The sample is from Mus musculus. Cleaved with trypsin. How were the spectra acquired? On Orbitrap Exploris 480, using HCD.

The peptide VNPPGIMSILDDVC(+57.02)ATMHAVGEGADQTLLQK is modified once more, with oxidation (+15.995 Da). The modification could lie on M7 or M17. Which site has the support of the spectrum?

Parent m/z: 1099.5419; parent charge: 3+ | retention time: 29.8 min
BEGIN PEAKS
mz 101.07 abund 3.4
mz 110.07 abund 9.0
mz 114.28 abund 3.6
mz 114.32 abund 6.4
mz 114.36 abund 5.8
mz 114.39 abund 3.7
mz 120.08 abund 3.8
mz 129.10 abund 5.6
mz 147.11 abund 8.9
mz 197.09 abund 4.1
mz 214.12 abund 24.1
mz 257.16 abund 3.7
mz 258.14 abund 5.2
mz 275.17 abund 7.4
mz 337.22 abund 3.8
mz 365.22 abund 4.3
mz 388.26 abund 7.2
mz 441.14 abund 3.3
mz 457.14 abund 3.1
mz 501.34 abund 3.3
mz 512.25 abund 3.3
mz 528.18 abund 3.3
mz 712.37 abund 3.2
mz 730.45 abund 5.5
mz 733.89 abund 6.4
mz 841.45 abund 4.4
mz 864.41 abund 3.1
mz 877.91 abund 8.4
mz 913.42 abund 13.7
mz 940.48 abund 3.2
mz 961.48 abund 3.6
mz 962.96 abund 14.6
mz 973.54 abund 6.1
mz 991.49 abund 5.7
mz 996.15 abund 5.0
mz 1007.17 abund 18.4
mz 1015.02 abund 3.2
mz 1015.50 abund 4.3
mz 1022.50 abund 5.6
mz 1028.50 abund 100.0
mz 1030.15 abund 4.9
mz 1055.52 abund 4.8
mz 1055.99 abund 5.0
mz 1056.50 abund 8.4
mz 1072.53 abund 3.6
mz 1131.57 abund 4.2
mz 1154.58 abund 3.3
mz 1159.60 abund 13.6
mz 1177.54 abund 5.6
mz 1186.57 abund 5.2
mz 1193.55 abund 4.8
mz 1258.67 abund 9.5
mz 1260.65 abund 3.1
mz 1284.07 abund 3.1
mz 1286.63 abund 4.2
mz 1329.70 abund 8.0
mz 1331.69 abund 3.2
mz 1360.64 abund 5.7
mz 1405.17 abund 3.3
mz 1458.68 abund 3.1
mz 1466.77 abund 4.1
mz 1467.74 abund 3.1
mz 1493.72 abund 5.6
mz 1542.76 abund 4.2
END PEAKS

M7, not M17, is consistent with y(22)++ at 1186.57 and y(24)++ at 1286.63. The modification lies on M7, hence VNPPGIM(+15.99)SILDDVC(+57.02)ATMHAVGEGADQTLLQK.

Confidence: near certain, 98%
Annotated peaks: 101.07 -> imm Q, 110.07 -> imm H, 129.10 -> y(1)-H2O, 147.11 -> y(1), 197.09 -> b(2)-NH3, 214.12 -> b(2), 257.16 -> y(2)-H2O, 258.14 -> y(2)-NH3, 275.17 -> y(2), 365.22 -> int PPGI, 388.26 -> y(3), 501.34 -> y(4), 512.25 -> int PPGIM(+15.99), 730.45 -> y(6), 733.89 -> y(14)++, 973.54 -> y(9), 996.15 -> y(28)+++, 1028.50 -> y(29)+++, 1159.60 -> y(11), 1186.57 -> y(22)++, 1258.67 -> y(12), 1286.63 -> y(24)++, 1329.70 -> y(13), 1466.77 -> y(14), 1493.72 -> y(28)++